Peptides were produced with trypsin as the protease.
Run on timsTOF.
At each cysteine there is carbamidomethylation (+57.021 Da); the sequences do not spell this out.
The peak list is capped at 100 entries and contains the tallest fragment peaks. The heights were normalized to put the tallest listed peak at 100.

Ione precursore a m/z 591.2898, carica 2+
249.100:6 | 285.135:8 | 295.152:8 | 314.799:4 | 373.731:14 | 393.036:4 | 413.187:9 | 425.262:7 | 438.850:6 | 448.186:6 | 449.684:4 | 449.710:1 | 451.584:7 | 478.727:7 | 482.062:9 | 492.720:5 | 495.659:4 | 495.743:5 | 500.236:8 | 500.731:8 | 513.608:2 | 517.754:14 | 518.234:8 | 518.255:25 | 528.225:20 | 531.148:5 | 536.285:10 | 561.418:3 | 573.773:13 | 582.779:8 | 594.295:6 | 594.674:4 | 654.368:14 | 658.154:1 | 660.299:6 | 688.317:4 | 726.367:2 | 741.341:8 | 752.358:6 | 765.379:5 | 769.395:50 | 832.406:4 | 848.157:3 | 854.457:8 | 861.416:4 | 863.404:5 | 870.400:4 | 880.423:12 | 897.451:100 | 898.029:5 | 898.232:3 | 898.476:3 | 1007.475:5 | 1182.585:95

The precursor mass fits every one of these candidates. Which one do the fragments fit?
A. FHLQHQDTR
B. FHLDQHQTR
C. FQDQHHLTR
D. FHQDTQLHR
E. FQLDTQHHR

D: FHQDTQLHR. Number of matched b and y ions: 4 for A, 4 for B, 2 for C, 10 for D and 3 for E.

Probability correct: 99%
Peak labels: b2 (285.135); y2-NH3 (295.152); b3 (413.187); y3 (425.262); y8 2+ (517.754); b4 (528.225); y4-NH3 (536.285); precursor-NH3 2+ (582.779); y5 (654.368); y6-NH3 (752.358); y6 (769.395); b7 (870.400); y7-NH3 (880.423); y7 (897.451); b8 (1007.475)